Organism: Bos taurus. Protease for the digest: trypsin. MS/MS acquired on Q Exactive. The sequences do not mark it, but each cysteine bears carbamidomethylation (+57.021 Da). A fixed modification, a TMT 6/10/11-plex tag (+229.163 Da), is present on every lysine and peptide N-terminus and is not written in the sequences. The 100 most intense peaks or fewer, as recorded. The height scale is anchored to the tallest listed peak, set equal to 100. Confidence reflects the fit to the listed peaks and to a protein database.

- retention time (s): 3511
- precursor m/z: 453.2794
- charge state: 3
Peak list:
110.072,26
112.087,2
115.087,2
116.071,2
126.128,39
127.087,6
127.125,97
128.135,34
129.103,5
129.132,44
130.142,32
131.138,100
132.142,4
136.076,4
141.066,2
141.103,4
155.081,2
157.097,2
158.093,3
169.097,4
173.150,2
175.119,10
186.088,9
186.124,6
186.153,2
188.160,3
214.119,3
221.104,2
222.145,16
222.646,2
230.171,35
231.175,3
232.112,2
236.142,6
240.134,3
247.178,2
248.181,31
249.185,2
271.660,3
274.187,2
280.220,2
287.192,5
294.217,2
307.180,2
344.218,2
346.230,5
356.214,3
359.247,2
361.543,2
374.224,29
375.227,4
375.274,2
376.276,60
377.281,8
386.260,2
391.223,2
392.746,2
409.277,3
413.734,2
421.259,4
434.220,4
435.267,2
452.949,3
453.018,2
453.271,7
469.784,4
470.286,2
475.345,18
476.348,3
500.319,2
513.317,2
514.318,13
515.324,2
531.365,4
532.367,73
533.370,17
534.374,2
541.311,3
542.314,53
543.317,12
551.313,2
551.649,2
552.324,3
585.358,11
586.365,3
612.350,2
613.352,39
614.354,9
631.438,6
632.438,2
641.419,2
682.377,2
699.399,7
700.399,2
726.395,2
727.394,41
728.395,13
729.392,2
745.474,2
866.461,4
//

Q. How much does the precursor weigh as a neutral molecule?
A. In daltons, 1356.816, from (m/z − 1.00728) × 3.

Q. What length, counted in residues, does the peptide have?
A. Length: 10 residues.

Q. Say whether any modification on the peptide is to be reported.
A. Nope.

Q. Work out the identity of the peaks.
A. y1 (376.276), y2 (475.345), y3 (532.367), y4 (631.438), y5 (745.474), b1 (287.192), b2 (374.224), b4 (542.314), b5 (613.352), b6 (727.394), y1-NH3 (359.247), b2-H2O (356.214), b8-NH3 (866.461), a2 (346.230), a4 (514.318), a5 (585.358), a6 (699.399), int. VG-CO (129.103), int. PA-CO (141.103), int. VG (157.097), int. AN-CO (158.093), int. PA (169.097), int. AN (186.088), int. NV-CO (186.124), int. NV (214.119), int. PAA (240.134), cleaved tag (230.171), tag reporter (126.128), tag reporter (127.125), tag reporter (128.135), tag reporter (129.132), tag reporter (130.142), tag reporter (131.138), tag reporter M+1 (132.142), cleaved tag M+1 (231.175), b2 M+1 (375.227), y1 M+1 (377.281), y2 M+1 (476.348), a4 M+1 (515.324), y3 M+1 (533.370), y3 M+2 (534.374), b4 M+1 (543.317), a5 M+1 (586.365), b5 M+1 (614.354), y4 M+1 (632.438), a6 M+1 (700.399), b6 M+1 (728.395), b6 M+2 (729.392)

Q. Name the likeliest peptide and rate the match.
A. GSPAANVGVK
Probability correct: 99%

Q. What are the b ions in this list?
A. b1, b2, b4, b5 and b6.

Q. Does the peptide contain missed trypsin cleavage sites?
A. Zero.

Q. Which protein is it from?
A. Transthyretin (TTR, O46375), residues 42 to 51.